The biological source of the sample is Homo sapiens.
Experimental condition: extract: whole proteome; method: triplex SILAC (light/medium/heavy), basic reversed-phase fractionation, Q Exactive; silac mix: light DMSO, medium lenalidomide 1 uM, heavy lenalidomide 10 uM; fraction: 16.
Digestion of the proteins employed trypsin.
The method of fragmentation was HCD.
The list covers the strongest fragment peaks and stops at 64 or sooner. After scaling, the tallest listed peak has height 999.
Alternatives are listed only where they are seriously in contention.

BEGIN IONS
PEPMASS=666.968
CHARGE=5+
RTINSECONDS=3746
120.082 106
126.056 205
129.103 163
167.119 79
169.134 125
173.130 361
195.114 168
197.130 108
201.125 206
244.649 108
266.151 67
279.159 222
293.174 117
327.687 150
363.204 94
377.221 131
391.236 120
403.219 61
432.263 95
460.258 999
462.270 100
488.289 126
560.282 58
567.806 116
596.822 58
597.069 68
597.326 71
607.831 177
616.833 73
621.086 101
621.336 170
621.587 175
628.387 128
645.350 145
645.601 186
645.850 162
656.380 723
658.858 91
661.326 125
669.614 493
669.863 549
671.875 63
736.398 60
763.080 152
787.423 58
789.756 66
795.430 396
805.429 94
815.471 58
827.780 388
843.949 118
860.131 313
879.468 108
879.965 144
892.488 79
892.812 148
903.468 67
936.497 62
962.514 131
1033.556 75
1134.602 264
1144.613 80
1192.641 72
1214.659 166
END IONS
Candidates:
  PVPPPPAPPPPPTFALANTEKPTLNKTEQAGR - almost certain
Modified residues: none; Molecular formula: C152H240N40O44; Calculated monoisotopic mass: 3329.7772 Da; Source protein: WAS/WASL-interacting protein family member 1 (WIPF1, O43516); Position in protein: 2-33; Protein's organism: Homo sapiens; Measured neutral mass: 3329.804 Da; Residues the ladder does not order: P1-V2, P6-A7, P12-L16, N18-T19, P22-L24, N25-K26, E28-R32
Labelled peaks: 460.258 (internal PPPPA) | 656.380 (b7) | 795.430 (y22^3+) | 827.780 (y23^3+) | 860.131 (y24^3+) | 607.831 (y11^2+) | 1214.659 (y11) | 763.080 (y21^3+) | 879.965 (y16^2+ 13C) | 962.514 (y18-H2O^2+) | 628.387 (a7) | 488.289 (b5) | 169.134 (a2) | 661.326 (y6) | 391.236 (b4) | 843.949 (y15^2+) | 879.468 (y16^2+) | 197.130 (b2) | 120.082 (immonium F) | 363.204 (internal PPPA) | 892.488 (y25^3+) | 1192.641 (y22^2+) | 903.468 (y8) | 266.151 (internal PPA) | 671.875 (y12^2+) | 736.398 (y13^2+) | 560.282 (y5)